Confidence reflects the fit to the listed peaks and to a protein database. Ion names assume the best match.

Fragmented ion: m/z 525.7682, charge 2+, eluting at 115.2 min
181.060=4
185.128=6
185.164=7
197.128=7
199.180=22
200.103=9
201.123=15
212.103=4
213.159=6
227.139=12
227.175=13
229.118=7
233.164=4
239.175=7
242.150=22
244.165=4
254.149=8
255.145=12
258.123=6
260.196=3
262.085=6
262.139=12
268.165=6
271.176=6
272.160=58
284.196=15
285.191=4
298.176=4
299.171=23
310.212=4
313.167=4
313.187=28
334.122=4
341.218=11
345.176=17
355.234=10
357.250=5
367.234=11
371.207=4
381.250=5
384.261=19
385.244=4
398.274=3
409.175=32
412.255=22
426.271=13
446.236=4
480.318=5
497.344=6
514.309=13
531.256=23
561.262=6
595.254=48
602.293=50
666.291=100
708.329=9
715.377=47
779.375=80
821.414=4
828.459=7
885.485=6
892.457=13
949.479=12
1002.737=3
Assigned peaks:
262.14,y2 +DK
409.18,y3 +M(+15.99)
595.25,y4 +W
666.29,y5 +A
779.38,y6 +L
892.46,y7 +L
949.48,y8 +G
272.16,b3 +TGL
385.24,b4 +L
345.18,y3-CH4SO
531.26,y4-CH4SO
602.29,y5-CH4SO
715.38,y6-CH4SO
828.46,y7-CH4SO
885.49,y8-CH4SO
254.15,b3-H2O
367.23,b4-H2O
244.17,a3
357.25,a4
185.13,int. LA
199.18,int. LL-CO
227.18,int. LL
258.12,int. AW
284.20,int. GLL
334.12,int. WM(+15.99)
355.23,int. GLLA
371.21,int. LAW
Possible sequences:
#1 TGLLAWM(+15.99)DK - 99%
Molecular formula: C47H75N11O14S | Theoretical neutral mass: 1049.5216 Da | Intensity explained: 65% | Bonds covered: 7 of 8 | Protein's organism: Chlorobaculum tepidum | Residues whose order the peaks leave open: D8-K9

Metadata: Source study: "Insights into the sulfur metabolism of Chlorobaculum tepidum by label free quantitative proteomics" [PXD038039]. Material from Chlorobaculum tepidum TLS was analysed. Conditions of this sample: material: whole cell lysate; time: 40 hours post incubation. The digesting enzyme was trypsin. Method used for fragmentation: HCD.